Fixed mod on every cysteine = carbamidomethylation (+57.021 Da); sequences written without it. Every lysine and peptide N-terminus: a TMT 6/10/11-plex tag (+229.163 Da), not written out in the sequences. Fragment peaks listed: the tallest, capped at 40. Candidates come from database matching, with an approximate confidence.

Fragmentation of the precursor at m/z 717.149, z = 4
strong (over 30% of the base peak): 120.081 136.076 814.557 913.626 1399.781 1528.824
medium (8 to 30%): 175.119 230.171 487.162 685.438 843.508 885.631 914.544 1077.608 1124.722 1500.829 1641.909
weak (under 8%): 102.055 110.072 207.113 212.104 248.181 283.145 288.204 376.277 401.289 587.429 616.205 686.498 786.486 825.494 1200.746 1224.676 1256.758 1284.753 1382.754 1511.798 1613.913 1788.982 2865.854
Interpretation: KVQVPNCDEIFYAGTGNLLLR
Confidence: 0.99
Other contenders: none in contention
Share of listed intensity explained: 94%
From protein: Coatomer subunit alpha (COPA, P53621)
Location: 447-467
Species: Homo sapiens
Annotation: y1 at 175.119, y2 at 288.204, y3 at 401.289, y6 at 685.438, y7 at 786.486, y8 at 843.508, y9 at 914.544, y10 at 1077.608, y11 at 1224.676, b1 at 587.429, b2 at 686.498, b3 at 814.557, b4 at 913.626, b6 at 1124.722, b7 at 1284.753, b8 at 1399.781, b9 at 1528.824, b10 at 1641.909, b11 at 1788.982, y8-H2O at 825.494, b8-NH3 at 1382.754, b9-NH3 at 1511.798, a4 at 885.631, a7 at 1256.758, a9 at 1500.829, a10 at 1613.913, internal PN at 212.104, internal PNCD at 487.162, internal PNCDE at 616.205, imm. E at 102.055, imm. F at 120.081, imm. Y at 136.076, cleaved tag at 230.171

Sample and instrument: In terms of species, the sample is from Homo sapiens. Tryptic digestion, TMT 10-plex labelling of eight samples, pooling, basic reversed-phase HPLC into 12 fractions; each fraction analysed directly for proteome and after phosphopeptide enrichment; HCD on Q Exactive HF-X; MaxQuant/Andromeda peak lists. Recorded for this sample: strain: iPSC line with NKX2-1 GFP and SFTPC tdTomato reporters; material: iPSC-derived alveolar epithelial type 2 cells; genotype: doxycycline-inducible KRAS G12D in AAVS1; extract: whole proteome; tmt mix: doxycycline vs vehicle. Protease used: trypsin. Instrument of acquisition: Q Exactive HF-X. Charge deconvolution was applied to those fragments whose charge was readable.